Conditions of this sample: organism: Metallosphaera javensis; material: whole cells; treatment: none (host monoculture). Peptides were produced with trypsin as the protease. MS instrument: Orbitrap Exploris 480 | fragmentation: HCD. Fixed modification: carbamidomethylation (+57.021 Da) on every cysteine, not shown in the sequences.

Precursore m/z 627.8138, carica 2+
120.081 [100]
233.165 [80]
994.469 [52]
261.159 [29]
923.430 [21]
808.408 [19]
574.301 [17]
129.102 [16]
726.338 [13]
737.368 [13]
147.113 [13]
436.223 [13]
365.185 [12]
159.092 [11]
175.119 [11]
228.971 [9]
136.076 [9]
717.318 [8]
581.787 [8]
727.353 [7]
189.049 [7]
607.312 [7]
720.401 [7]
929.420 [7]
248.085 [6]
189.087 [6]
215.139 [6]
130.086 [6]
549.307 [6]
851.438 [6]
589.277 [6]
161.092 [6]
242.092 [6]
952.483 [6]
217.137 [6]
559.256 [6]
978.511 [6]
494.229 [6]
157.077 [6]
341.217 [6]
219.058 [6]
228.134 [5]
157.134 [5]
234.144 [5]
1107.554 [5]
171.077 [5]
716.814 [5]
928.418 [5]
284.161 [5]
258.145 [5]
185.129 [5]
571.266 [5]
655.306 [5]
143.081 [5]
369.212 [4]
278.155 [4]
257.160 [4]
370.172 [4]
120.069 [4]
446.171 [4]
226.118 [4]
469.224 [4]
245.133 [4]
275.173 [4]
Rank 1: FLADAGMLASMK 99%
PTMs: none
Monoisotopic mass: 1253.6148 Da
Mass error: -1.4 ppm
Backbone bonds with an ion: 10 of 11
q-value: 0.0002
Peaks accounted for: immonium F = 120.08 | y1-H2O = 129.10 | y1-NH3 = 130.09 | y1 = 147.11 | int. LA-CO = 157.13 | int. LA = 185.13 | int. ML-CO = 217.14 | a2 = 233.17 | int. ML = 245.13 | b2 = 261.16 | y2 = 278.16 | y3 = 365.19 | y4 = 436.22 | y5 = 549.31 | y7 = 737.37 | y8 = 808.41 | y9 = 923.43 | y10 = 994.47 | y11 = 1107.55
Likely also present: STLTMIIMESK (2+), giving b2 = 189.09 | y2 = 234.14 | y4 = 494.23 | y5 = 607.31 | y6 = 720.40 | y7 = 851.44 | y8 = 952.48